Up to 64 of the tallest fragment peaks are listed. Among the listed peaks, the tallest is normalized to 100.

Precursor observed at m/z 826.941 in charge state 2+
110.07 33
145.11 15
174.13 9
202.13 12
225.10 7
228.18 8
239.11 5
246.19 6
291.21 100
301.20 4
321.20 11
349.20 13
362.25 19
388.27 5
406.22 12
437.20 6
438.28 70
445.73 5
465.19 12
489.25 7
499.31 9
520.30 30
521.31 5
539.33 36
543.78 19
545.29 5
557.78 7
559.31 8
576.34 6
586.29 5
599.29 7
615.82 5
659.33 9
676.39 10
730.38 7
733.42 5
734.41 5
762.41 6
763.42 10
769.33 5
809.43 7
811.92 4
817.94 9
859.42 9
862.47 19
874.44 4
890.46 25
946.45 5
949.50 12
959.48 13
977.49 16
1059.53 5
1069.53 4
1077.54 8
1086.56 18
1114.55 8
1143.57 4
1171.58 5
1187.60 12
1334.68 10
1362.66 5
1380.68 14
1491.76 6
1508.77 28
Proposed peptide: [iTRAQ4plex]-GFGR[Methyl]GGAESHTFK[iTRAQ4plex]
How sure: 85%
Alternatives: -
Monoisotopic mass: 1651.8674 Da
Bond coverage: 9 of 12
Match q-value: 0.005
Protein: Cysteine-rich protein 1 (Crip1, P63254)
Peak assignments:
- Imm-H, 110.07
- whole tag, 145.11
- a1, 174.13
- b1, 202.13
- internal SH, 225.10
- internal HT, 239.11
- y1, 291.21
- a2, 321.20
- b2, 349.20
- b3, 406.22
- y2, 438.28
- b8^2, 445.73
- b9^2, 489.25
- y3, 539.33
- b10^2, 557.78
- b4-NH3, 559.31
- b4, 576.34
- b11-H2O^2, 599.29
- y10-NH3^2, 615.82
- y4, 676.39
- y5, 763.42
- precursor-H2O^2, 817.94
- a8, 862.47
- b8, 890.46
- a9, 949.50
- b9-H2O, 959.48
- b9, 977.49
- y9-H2O, 1059.53
- y9, 1077.54
- a10, 1086.56
- b10, 1114.55
- a12, 1334.68
- b12, 1362.66

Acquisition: The specimen is from Mus musculus. Sample conditions: material: sperm; itraq mix: Cmtm4 knockout and wild type. Protein cleavage by trypsin. What were the spectra measured on? Q Exactive.